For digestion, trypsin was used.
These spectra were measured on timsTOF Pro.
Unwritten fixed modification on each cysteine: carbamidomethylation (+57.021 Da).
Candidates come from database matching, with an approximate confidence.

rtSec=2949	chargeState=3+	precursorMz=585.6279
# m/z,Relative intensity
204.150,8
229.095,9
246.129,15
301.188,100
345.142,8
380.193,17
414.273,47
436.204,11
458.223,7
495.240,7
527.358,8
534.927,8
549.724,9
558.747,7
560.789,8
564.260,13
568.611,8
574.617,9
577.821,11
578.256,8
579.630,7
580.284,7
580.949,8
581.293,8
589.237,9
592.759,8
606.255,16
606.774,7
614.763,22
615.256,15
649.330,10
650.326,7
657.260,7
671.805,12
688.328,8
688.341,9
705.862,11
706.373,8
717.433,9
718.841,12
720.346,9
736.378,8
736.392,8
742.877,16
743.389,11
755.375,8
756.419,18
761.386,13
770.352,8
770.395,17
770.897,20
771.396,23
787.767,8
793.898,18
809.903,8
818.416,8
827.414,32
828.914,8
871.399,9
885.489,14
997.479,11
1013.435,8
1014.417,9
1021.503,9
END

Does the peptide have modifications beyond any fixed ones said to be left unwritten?
No modification to report.

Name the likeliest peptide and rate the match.
- TNEIHFEQDNLLPGK (0.99)

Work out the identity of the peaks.
301.188 (y3), 345.142 (b3), 380.193 (int EIH), 414.273 (y4), 436.204 (b7++), 458.223 (b4), 527.358 (y5), 578.256 (b5-NH3), 579.630 (prec-H2O+++), 606.255 (b10-NH3++), 614.763 (b10++), 649.330 (y11++), 705.862 (y12++), 718.841 (b12-H2O++), 756.419 (y7), 761.386 (y13-H2O++), 770.395 (y13++), 770.897 (y13++ M+1), 771.396 (y13++ M+2), 818.416 (y14-H2O++), 827.414 (y14++), 871.399 (b7)